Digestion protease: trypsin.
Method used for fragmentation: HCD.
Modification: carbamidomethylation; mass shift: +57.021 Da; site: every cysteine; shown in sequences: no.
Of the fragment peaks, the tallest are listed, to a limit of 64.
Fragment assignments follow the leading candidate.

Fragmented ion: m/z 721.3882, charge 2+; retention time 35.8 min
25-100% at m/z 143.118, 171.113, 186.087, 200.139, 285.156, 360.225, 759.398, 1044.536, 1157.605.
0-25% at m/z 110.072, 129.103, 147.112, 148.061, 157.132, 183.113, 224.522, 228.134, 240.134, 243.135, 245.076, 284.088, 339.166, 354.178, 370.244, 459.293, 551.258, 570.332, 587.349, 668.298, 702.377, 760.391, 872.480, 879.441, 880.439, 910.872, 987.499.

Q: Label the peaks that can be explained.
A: 147.112 y1, 360.225 y3, 459.293 y4, 587.349 y5, 702.377 y6, 759.398 y7, 872.480 y8, 987.499 y9, 1044.536 y10, 1157.605 y11, 171.113 b2, 285.156 b3, 129.103 y1-H2O, 570.332 y5-NH3, 143.118 a2, 186.087 internal AN, 200.139 internal NL-CO, 228.134 internal NL

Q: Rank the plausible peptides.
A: VANLGS(+27.99)LGDQVNVK
Assignment confidence: 90%